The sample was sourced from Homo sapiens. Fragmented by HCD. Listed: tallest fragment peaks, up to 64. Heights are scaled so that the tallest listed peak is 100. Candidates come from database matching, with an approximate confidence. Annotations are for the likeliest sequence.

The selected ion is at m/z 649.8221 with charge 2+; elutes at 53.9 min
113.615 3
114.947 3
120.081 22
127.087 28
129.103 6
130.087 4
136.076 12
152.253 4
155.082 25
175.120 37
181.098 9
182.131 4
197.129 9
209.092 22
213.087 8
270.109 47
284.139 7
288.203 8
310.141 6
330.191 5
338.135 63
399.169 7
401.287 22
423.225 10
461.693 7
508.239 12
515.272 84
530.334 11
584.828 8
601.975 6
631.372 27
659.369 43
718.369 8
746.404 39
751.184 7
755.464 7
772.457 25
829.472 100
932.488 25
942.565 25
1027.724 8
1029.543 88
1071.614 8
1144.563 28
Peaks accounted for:
175.12: y(1) +R
288.20: y(2) +L
401.29: y(3) +I
530.33: y(4) +E
631.37: y(5) +T
746.40: y(6) +D
932.49: y(7) +W
1029.54: y(8) +P
515.27: y(8)(2+)
1144.56: y(9) +D
155.08: b(2) +GP
270.11: b(3) +D
127.09: a(2)
213.09: int PD
284.14: int PW
310.14: int PDP
399.17: int DPW
ID: GPDPWDTEILR
Probability: 0.99
Not ruled out: none
PTMs: none
Molecular formula: C58H87N15O19
Calculated monoisotopic mass: 1297.6303 Da
Precursor error: -0.5 ppm
Share of listed intensity explained: 53%
Species: Homo sapiens
Measured neutral mass: 1297.630 Da
Stretches of unproven order: G1-P2